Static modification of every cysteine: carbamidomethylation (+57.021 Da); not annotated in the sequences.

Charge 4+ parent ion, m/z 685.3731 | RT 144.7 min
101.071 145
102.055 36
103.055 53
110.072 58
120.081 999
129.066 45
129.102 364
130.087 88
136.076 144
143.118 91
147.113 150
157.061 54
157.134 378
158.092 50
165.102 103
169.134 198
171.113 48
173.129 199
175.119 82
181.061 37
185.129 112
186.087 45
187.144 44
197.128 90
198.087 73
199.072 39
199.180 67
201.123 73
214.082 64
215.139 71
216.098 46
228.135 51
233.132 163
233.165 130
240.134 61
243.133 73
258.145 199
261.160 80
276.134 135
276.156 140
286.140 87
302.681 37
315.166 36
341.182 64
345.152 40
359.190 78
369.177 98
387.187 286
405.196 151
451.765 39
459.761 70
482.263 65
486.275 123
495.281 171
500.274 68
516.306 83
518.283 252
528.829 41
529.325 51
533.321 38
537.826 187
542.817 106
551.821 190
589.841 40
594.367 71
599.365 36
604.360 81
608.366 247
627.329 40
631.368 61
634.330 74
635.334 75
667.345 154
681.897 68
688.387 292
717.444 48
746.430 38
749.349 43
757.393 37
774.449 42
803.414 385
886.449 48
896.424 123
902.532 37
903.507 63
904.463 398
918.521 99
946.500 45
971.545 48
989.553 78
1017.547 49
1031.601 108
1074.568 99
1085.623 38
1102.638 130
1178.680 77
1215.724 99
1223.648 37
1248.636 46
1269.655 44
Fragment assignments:
mz,ion
147.113,y1 +K
276.156,y2 +E
405.196,y3 +E
518.283,y4 +I
631.368,y5 +I
688.387,y6 +G
803.414,y7 +N(deam)
904.463,y8 +T
1017.547,y9 +L
1074.568,y10 +G
1248.636,y12 +SS
185.129,b2 +AI
604.360,b6
302.681,b6^2+
717.444,b7 +L
451.765,b9^2+ +AN
989.553,b10 +S
495.281,b10^2+
1102.638,b11 +I
551.821,b11^2+
1215.724,b12 +L
608.366,b12^2+
681.897,b13^2+ +F
129.102,y1-H2O
130.087,y1-NH3
258.145,y2-H2O
387.187,y3-H2O
500.274,y4-H2O
886.449,y8-H2O
971.545,b10-H2O
486.275,b10-H2O^2+
1085.623,b11-NH3
542.817,b11-H2O^2+
599.365,b12-H2O^2+
1223.648,b24-NH3^2+
157.134,a2
143.118,internal GL-CO
158.092,internal AN-CO
171.113,internal GL
173.129,internal SI-CO
186.087,internal AN
187.144,internal LT-CO
197.128,internal LT-H2O
198.087,internal QS-H2O
201.123,internal SI
215.139,internal LT
216.098,internal QS
233.165,internal LF-CO
243.133,internal IE
261.160,internal LF
276.134,internal FQ
286.140,internal N(deam)GI
315.166,internal NSI
359.190,internal SGLT
101.071,imm(Q)
102.055,imm(E)
110.072,imm(H)
120.081,imm(F)
Proposed peptides:
1. AIKGPHLANSILFQSSGLTN(deam)GIIEEK (confidence 99%)
PTMs: deamidation on N20
Formula: C122H200N32O39
Precursor mass error: -0.6 ppm
Backbone bonds with an ion: 19 of 25
Organism: Homo sapiens
Observed mass: 2737.463 Da

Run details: This one is from Homo sapiens. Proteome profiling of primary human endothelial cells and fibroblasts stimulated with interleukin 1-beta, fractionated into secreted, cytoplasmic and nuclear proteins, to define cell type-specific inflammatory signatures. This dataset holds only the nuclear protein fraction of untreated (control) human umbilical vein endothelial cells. Sample details: strain: primary human umbilical vein endothelial cells (HUVEC); material: cells; extract: nuclear protein fraction; treatment: untreated control; method: Q Exactive, data-dependent label-free. Digested with trypsin. Fragmentation type: HCD.